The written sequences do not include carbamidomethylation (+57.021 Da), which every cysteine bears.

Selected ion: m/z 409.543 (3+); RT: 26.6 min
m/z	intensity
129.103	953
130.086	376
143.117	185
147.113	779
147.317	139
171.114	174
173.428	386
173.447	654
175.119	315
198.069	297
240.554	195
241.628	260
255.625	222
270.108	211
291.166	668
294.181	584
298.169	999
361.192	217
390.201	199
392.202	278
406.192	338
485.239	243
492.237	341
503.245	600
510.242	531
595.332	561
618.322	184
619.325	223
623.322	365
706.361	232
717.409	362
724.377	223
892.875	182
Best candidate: HRESLTPDGSK
Chance of being right: 99%
Mods: none | Chemical formula: C50H83N17O19 | Intensity explained: 53% | Cleavages seen: 6 of 10 | From protein: Centrosomal protein of 85 kDa-like (Cep85l, A0A1W2P884) | Residues: 114-124 | Protein's organism: Mus musculus
Annotated peaks: 129.103: y1-H2O | 130.086: y1-NH3 | 147.113: y1 | 255.625: b4++ | 270.108: PDG internal | 291.166: y3 | 406.192: y4 | 485.239: y5-H2O | 492.237: b4-H2O | 503.245: y5 | 510.242: b4 | 595.332: a5 | 623.322: b5 | 706.361: b6-H2O | 724.377: b6

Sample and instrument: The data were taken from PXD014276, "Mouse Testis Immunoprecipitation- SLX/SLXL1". The sample was taken from Mus musculus. Experimental condition: material: testis lysate; treatment: SLX/SLXL1 antibody immunoprecipitation. enzyme=trypsin. The experiment used HCD for fragmentation.